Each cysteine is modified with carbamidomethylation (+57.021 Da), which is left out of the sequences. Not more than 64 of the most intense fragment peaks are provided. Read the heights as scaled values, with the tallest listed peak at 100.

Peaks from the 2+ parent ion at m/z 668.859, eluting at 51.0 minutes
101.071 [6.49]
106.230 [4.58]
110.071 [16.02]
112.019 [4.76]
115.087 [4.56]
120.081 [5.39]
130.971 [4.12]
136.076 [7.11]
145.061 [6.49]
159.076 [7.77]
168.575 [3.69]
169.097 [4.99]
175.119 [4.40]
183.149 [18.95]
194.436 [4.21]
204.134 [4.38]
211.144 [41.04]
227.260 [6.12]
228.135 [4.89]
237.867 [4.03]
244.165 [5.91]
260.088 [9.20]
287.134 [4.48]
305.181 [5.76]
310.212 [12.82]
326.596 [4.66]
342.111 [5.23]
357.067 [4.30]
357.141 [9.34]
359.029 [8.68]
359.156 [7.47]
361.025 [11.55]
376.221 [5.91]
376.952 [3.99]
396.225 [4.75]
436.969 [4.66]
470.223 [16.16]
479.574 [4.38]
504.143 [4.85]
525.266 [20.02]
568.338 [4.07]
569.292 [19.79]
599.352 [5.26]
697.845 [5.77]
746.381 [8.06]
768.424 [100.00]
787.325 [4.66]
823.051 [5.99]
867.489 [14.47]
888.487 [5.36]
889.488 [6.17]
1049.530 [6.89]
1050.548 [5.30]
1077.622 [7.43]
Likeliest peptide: SGDPLVPAVQEPK
Certainty: confident, 99%
Alternatives: none
Mods: none; Formula: C59H97N15O20; Matched intensity: 45%; Cleavages seen: 6 of 12; Source protein: Protein disulfide-isomerase TMX3 (TMX3, A0A4X1TWN6); Position in protein: 434-446; Organism: Sus scrofa
Fragment assignments:
101.071 immonium Q
145.061 b2
244.165 y2
260.088 b3
310.212 PLV internal
357.141 b4
396.225 PAVQ internal
470.223 b5
525.266 PAVQE internal
569.292 b6
768.424 y7
867.489 y8
1077.622 y10

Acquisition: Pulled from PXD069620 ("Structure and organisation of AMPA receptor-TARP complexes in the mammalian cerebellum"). The biological material was derived from Sus scrofa domesticus. Proteins were cut into peptides with trypsin. MS instrument: Q Exactive Plus | fragmentation: HCD.